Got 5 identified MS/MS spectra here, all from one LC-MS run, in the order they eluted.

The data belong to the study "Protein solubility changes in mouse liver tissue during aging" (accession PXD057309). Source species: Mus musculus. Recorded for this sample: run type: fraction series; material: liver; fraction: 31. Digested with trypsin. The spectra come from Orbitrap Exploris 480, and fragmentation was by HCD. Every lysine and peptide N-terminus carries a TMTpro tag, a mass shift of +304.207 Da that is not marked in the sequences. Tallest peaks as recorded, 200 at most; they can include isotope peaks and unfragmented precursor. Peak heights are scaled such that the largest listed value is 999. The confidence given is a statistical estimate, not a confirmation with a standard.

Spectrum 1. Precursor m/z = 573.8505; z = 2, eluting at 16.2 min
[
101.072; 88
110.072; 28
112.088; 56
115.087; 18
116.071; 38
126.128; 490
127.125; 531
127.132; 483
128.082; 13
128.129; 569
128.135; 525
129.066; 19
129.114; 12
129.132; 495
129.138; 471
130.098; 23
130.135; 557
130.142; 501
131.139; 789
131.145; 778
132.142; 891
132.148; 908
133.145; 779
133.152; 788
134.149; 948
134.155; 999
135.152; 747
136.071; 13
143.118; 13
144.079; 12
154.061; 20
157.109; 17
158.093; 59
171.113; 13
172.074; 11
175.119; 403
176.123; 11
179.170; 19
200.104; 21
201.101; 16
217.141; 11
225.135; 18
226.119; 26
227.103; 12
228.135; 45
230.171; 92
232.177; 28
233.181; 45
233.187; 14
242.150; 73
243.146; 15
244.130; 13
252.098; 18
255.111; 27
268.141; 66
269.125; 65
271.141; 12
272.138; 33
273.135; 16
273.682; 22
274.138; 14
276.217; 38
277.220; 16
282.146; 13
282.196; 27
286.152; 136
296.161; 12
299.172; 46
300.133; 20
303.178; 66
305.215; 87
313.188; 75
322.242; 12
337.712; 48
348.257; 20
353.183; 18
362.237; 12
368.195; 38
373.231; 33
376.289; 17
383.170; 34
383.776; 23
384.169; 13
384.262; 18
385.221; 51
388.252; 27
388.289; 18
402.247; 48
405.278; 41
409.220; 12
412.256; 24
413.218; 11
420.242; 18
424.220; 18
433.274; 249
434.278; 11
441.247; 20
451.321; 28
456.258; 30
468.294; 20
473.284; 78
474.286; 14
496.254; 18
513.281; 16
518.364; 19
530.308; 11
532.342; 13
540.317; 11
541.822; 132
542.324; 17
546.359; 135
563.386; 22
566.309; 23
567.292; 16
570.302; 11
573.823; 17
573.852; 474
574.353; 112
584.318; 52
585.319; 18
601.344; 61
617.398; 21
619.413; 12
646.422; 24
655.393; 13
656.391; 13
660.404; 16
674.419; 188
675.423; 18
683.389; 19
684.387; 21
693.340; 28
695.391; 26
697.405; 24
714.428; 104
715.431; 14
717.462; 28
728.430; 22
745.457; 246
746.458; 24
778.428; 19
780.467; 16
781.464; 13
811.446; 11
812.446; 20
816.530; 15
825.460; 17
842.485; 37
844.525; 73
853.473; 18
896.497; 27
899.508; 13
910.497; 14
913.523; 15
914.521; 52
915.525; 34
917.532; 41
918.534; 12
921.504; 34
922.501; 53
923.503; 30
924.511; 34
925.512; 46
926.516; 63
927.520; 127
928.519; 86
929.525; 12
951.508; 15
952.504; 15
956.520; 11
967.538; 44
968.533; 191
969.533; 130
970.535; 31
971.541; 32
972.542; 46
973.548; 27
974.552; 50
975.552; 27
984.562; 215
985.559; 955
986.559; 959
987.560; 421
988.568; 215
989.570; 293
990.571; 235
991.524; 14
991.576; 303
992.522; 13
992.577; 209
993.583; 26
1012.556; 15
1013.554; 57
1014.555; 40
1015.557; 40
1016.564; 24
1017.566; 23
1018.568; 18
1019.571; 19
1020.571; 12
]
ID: QLQAVQR, confident
Peaks accounted for: immonium Q (101.07), immonium R-NH3 (112.09), reporter (126.13), reporter (127.13), reporter (127.13), reporter (128.13), reporter (128.14), immonium R (129.11), reporter (129.13), reporter (129.14), reporter (130.14), reporter (130.14), reporter (131.14), reporter (131.15), reporter (132.14), reporter (132.15), reporter (133.15), reporter (133.15), reporter (134.15), reporter (134.16), reporter (135.15), y1-H2O (157.11), y1-NH3 (158.09), y1 (175.12), y1 M+1 (176.12), y2-NH3 (286.15), internal QAV (299.17), y2 (303.18), intact tag (305.22), internal LQA (313.19), y3-NH3 (385.22), y3 (402.25), a1 (405.28), internal LQAV (412.26), b1 (433.27), b1 M+1 (434.28), y4-NH3 (456.26), y4 (473.28), y4 M+1 (474.29), a2 (518.36), b2 (546.36), parent^2 (573.85), parent^2 M+1 (574.35), y5-NH3 (584.32), y5-NH3 M+1 (585.32), y5 (601.34), a3 (646.42), b3 (674.42), b3 M+1 (675.42), y6-NH3 (697.41), y6 (714.43), y6 M+1 (715.43), a4 (717.46), b4-NH3 (728.43), b4 (745.46), b4 M+1 (746.46), a5 (816.53), b5 (844.53)

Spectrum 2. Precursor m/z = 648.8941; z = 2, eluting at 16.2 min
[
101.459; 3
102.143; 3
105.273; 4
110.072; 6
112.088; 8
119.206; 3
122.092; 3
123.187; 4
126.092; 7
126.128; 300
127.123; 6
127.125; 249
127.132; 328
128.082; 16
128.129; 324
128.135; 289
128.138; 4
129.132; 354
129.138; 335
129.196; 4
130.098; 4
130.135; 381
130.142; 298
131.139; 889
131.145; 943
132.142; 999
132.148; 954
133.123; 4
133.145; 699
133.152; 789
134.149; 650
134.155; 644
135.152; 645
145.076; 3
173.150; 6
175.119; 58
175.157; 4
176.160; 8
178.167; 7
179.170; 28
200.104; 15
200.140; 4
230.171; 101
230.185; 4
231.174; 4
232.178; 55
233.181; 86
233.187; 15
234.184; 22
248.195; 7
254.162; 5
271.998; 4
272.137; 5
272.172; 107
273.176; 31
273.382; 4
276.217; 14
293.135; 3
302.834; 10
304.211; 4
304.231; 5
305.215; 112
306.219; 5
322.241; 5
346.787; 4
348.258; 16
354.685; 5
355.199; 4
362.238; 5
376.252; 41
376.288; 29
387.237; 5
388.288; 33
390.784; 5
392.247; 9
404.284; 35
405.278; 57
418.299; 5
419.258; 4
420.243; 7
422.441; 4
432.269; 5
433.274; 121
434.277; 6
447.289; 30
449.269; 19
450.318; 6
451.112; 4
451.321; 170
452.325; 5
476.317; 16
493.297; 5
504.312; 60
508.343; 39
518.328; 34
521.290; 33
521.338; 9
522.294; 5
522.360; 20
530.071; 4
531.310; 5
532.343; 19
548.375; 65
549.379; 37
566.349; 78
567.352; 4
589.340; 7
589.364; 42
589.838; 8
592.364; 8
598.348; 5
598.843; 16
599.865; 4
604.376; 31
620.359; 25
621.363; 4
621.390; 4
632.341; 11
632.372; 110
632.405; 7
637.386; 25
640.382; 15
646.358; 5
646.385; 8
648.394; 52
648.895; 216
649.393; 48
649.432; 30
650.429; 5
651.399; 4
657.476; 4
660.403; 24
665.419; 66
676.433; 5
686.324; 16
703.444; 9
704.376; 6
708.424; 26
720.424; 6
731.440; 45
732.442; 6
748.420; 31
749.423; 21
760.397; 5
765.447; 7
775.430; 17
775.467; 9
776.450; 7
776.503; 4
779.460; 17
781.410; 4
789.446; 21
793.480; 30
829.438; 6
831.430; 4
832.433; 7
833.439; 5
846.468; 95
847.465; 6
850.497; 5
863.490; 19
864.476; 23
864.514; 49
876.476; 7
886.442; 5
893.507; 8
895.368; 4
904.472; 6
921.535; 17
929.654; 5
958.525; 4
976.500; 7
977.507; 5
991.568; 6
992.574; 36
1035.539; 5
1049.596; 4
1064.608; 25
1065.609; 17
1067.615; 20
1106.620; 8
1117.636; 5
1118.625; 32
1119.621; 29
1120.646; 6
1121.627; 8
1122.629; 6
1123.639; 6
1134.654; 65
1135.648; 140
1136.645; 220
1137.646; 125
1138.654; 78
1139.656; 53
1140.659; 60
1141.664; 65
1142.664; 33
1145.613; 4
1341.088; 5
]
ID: AAAAAEGK, confident
Peaks accounted for: reporter (126.13), reporter (127.12), reporter (127.13), reporter (127.13), reporter (128.13), reporter (128.14), reporter (128.14), reporter (129.13), reporter (129.14), reporter (130.14), reporter (130.14), reporter (131.14), reporter (131.15), reporter (132.14), reporter (132.15), reporter (133.15), reporter (133.15), reporter (134.15), reporter (134.16), reporter (135.15), intact tag (305.22), intact tag M+1 (306.22), a1 (348.26), b1 (376.25), b2 (447.29), y1 (451.32), y1 M+1 (452.33), y2 (508.34), b3 (518.33), b4 (589.36), y3-NH3 (620.36), y3-NH3 M+1 (621.36), a5 (632.41), y3 (637.39), parent-NH3^2 (640.38), parent^2 (648.90), parent^2 M+1 (649.39), b5 (660.40), y4 (708.42), y5 (779.46), b6 (789.45), b7 (846.47), b7 M+1 (847.47), y6 (850.50), y7 (921.54)

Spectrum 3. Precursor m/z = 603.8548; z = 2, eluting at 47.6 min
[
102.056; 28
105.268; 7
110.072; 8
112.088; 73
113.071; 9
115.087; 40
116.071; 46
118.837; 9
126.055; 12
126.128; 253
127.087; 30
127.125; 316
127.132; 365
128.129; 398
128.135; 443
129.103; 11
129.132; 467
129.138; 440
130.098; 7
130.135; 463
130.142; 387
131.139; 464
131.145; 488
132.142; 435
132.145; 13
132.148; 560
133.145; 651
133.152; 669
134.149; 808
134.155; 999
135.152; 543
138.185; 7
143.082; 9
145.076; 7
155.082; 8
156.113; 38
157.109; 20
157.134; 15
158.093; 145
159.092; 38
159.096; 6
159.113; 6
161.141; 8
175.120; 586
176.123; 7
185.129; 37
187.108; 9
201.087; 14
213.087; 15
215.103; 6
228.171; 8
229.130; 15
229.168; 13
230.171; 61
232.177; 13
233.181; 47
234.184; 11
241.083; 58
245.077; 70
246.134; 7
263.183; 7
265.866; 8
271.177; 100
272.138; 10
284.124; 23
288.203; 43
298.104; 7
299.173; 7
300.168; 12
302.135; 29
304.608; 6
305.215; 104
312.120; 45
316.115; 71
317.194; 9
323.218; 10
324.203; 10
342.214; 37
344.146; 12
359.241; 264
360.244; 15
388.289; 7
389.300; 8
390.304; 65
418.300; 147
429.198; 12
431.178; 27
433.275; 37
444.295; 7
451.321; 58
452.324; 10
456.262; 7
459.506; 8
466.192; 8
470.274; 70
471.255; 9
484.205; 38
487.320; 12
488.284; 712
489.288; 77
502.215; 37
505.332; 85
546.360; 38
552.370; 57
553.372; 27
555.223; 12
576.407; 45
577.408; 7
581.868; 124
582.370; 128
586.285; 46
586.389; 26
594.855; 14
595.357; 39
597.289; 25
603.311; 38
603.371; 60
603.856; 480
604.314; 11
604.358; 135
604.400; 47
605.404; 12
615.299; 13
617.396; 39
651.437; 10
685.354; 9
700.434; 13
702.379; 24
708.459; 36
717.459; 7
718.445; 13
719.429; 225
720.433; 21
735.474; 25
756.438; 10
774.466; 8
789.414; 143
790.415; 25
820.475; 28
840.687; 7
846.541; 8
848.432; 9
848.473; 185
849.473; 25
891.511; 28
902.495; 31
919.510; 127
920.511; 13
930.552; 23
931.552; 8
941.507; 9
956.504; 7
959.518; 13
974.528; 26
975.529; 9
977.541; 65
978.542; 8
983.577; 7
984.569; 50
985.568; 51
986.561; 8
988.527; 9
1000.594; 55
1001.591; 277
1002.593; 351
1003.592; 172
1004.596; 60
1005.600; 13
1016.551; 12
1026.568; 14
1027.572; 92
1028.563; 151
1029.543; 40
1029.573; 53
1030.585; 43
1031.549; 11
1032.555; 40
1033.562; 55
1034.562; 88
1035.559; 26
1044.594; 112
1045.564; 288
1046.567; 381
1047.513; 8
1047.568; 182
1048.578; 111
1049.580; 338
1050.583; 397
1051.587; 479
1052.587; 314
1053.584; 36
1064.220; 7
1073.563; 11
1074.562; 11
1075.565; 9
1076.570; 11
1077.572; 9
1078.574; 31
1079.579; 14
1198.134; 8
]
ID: ISVDEALR, confident
Peaks accounted for: immonium E (102.06), immonium R-NH3 (112.09), reporter (126.13), reporter (127.13), reporter (127.13), reporter (128.13), reporter (128.14), reporter (129.13), reporter (129.14), reporter (130.14), reporter (130.14), reporter (131.14), reporter (131.15), reporter (132.14), reporter (132.15), reporter (132.15), reporter (133.15), reporter (133.15), reporter (134.15), reporter (134.16), reporter (135.15), y1-H2O (157.11), y1-NH3 (158.09), y1-NH3 M+1 (159.10), y1 (175.12), y1 M+1 (176.12), y2-NH3 (271.18), internal SVD-H2O (284.12), y2 (288.20), internal DEA-H2O (298.10), internal SVD (302.14), intact tag (305.22), internal DEA (316.12), y3-NH3 (342.21), internal VDE (344.15), y3 (359.24), y3 M+1 (360.24), a1 (390.30), b1 (418.30), internal DEAL (429.20), internal SVDE (431.18), y4-H2O (470.27), y4-NH3 (471.26), b2-H2O (487.32), y4 (488.28), y4 M+1 (489.29), b2 (505.33), a3 (576.41), a3 M+1 (577.41), y5-NH3 (586.29), b3-H2O (586.39), parent-H2O^2 (594.86), parent^2 (603.86), parent^2 M+1 (604.36), y6-NH3 (685.35), y6 (702.38), b4 (719.43), b4 M+1 (720.43), y7 (789.41), y7 M+1 (790.42), a5 (820.48), b5 (848.47), b5 M+1 (849.47), a6 (891.51), b6 (919.51), b6 M+1 (920.51)

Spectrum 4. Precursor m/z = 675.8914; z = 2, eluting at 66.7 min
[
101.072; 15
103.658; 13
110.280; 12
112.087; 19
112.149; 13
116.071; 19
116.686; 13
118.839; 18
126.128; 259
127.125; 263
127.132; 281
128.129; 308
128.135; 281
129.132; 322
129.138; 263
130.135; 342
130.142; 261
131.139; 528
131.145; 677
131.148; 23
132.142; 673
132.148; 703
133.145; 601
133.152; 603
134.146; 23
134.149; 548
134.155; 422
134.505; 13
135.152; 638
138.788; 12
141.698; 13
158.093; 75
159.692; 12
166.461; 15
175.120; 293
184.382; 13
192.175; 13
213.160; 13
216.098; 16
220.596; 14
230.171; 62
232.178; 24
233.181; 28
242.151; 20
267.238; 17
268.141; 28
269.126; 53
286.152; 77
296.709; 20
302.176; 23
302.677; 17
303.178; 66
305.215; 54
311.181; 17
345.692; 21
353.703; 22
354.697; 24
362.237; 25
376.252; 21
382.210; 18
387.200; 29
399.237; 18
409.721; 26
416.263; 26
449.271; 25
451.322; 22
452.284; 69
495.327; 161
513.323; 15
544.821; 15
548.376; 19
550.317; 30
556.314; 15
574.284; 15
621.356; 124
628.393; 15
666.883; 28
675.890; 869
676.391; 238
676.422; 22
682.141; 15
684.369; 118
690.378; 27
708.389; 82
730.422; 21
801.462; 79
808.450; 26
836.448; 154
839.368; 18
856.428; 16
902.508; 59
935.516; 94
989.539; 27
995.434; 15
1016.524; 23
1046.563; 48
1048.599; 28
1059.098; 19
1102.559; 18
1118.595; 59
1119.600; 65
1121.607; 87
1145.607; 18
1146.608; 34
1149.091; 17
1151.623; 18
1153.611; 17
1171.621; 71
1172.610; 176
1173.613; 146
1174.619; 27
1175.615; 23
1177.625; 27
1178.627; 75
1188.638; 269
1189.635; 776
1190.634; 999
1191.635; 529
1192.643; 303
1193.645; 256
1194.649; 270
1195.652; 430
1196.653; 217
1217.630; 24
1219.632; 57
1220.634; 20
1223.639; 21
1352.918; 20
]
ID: GSTASQVLQR, confident
Peaks accounted for: immonium Q (101.07), immonium R-NH3 (112.09), reporter (126.13), reporter (127.13), reporter (127.13), reporter (128.13), reporter (128.14), reporter (129.13), reporter (129.14), reporter (130.14), reporter (130.14), reporter (131.14), reporter (131.15), reporter (131.15), reporter (132.14), reporter (132.15), reporter (133.15), reporter (133.15), reporter (134.15), reporter (134.15), reporter (134.16), reporter (135.15), y1-NH3 (158.09), y1 (175.12), y2-NH3 (286.15), y2 (303.18), intact tag (305.22), b1 (362.24), y3-NH3 (399.24), y3 (416.26), b2 (449.27), b3 (550.32), b4 (621.36), parent-H2O^2 (666.88), parent^2 (675.89), parent^2 M+1 (676.39), b5-H2O (690.38), b5 (708.39), y6 (730.42), y7 (801.46), a6 (808.45), b6 (836.45), y8 (902.51), b7 (935.52), y9 (989.54), b8 (1048.60)

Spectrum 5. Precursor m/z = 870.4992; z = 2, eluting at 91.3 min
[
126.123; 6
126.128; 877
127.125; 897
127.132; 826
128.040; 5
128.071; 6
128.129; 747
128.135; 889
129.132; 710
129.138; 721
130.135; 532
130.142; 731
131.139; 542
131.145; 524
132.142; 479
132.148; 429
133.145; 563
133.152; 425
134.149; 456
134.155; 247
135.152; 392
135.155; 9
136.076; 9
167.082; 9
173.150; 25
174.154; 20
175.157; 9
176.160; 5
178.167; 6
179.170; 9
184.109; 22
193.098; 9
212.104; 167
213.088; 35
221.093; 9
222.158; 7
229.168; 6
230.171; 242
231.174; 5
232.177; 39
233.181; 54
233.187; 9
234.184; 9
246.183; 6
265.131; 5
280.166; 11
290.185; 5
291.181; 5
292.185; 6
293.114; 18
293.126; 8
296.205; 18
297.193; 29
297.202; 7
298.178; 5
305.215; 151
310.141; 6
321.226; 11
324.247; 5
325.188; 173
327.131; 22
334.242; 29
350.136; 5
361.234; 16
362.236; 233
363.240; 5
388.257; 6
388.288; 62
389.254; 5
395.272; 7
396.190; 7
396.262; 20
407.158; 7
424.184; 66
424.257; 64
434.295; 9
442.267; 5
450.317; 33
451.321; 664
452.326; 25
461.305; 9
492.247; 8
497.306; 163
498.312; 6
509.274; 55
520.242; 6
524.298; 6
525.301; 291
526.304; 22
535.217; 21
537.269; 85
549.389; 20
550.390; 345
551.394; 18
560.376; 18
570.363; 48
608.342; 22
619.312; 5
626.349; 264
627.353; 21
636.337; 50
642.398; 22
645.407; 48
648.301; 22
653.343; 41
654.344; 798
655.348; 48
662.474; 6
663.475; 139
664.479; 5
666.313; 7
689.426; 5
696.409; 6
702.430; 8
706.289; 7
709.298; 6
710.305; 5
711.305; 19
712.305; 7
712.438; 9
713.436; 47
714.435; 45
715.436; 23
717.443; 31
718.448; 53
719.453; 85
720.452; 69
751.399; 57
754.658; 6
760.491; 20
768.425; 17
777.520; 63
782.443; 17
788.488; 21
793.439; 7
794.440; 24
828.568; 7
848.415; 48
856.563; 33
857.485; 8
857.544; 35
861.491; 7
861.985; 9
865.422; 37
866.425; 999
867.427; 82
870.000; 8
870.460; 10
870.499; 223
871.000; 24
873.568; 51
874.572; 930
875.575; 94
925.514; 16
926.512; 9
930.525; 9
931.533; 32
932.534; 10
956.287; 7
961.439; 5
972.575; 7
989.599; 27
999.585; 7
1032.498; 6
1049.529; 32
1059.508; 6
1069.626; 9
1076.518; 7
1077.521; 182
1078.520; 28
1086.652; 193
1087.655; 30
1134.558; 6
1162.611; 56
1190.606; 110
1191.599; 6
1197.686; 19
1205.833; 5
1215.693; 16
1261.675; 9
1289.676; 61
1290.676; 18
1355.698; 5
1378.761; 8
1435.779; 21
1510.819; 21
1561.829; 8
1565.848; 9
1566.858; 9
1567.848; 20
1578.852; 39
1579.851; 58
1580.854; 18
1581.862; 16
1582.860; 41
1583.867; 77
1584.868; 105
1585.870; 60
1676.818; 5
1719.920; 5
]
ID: GYEPDPNIVK, confident
Peaks accounted for: reporter (126.12), reporter (126.13), reporter (127.13), reporter (127.13), reporter (128.13), reporter (128.14), reporter (129.13), reporter (129.14), reporter (130.14), reporter (130.14), reporter (131.14), reporter (131.15), reporter (132.14), reporter (132.15), reporter (133.15), reporter (133.15), reporter (134.15), reporter (134.16), reporter (135.15), reporter (135.16), immonium Y (136.08), internal PN-CO (184.11), internal PN (212.10), internal PD (213.09), internal YE (293.11), intact tag (305.22), internal PDP (310.14), internal PNI (325.19), internal DPN (327.13), a1 (334.24), b1 (362.24), b1 M+1 (363.24), internal PDPN (424.18), internal PNIV (424.26), y1-NH3 (434.30), y1 (451.32), y1 M+1 (452.33), a2 (497.31), a2 M+1 (498.31), b2 (525.30), b2 M+1 (526.30), internal PDPNI (537.27), y2 (550.39), y2 M+1 (551.39), a3 (626.35), a3 M+1 (627.35), b3-H2O (636.34), b3 (654.34), b3 M+1 (655.35), y3 (663.48), y3 M+1 (664.48), b4 (751.40), y4-NH3 (760.49), y4 (777.52), b5-H2O (848.42), y5-NH3 (857.54), parent-H2O^2 (861.49), parent-NH3^2 (861.99), b5 (866.43), b5 M+1 (867.43), parent^2 (870.50), parent^2 M+1 (871.00), y5 (874.57), y5 M+1 (875.58), y6-NH3 (972.58), y6 (989.60), a7 (1049.53), b7-H2O (1059.51), y7-NH3 (1069.63), b7 (1077.52), b7 M+1 (1078.52), y7 (1086.65), y7 M+1 (1087.66), a8 (1162.61), b8 (1190.61), b8 M+1 (1191.60), y8-H2O (1197.69), y8 (1215.69), a9 (1261.68), b9 (1289.68), b9 M+1 (1290.68), y9 (1378.76)